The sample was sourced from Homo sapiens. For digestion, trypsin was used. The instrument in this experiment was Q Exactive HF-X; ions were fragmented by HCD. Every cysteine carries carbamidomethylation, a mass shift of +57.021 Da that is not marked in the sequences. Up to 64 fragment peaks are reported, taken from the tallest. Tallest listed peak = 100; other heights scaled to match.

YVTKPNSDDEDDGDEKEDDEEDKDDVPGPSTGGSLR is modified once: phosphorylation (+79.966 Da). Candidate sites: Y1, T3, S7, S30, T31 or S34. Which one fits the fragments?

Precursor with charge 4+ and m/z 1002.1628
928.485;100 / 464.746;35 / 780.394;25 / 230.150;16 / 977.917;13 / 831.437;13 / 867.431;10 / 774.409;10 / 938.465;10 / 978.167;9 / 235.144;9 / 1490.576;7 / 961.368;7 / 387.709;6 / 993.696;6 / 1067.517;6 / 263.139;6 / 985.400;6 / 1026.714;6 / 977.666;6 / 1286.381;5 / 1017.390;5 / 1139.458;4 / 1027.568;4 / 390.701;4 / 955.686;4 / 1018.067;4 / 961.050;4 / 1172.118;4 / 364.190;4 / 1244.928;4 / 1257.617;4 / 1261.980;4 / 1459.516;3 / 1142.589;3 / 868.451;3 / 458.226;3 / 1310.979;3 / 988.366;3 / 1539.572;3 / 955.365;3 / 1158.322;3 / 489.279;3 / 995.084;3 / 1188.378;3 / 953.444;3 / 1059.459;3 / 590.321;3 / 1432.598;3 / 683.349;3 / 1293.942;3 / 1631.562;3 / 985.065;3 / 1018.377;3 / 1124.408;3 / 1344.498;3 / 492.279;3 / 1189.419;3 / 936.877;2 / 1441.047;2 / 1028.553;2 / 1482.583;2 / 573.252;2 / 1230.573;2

S7, not T3, is consistent with b3 at 364.190, b4 at 492.279 and y32^3 at 1172.118. Ion evidence (b2 at 263.139, b3 at 364.190 and y32^3 at 1172.118) fits S7, not Y1. Supporting ion data: y10^2 at 464.746, y9 at 831.437 and y10 at 928.485. Fit: S7, not S30. The site is S7, and the peptide is written YVTKPNS[Phospho]DDEDDGDEKEDDEEDKDDVPGPSTGGSLR.

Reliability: 0.95
Explained peaks:
int. TK: 230.150
a2: 235.144
b2: 263.139
b3: 364.190
y8^2: 387.709
int. KDDV: 458.226
y10^2: 464.746
y5: 489.279
b4: 492.279
y6: 590.321
y8: 774.409
y9: 831.437
y10: 928.485
b24^3: 955.365
prec-H3PO4^4: 977.666
prec-H3PO4^4+i: 977.917
prec-H3PO4^4+2i: 978.167
b8: 985.400
b25^3: 993.696
b26^3: 1026.714
y11: 1027.568
y20^2: 1059.459
b19^2: 1124.408
b30^3: 1139.458
y12: 1142.589
y32^3: 1172.118
b21-NH3^2: 1244.928
y13: 1257.617
b22-H3PO4^2: 1261.980
b22^2: 1310.979
b11: 1344.498
b25-H3PO4^2: 1441.047
b12: 1459.516
b26-H3PO4^2: 1490.576
b26^2: 1539.572
b14: 1631.562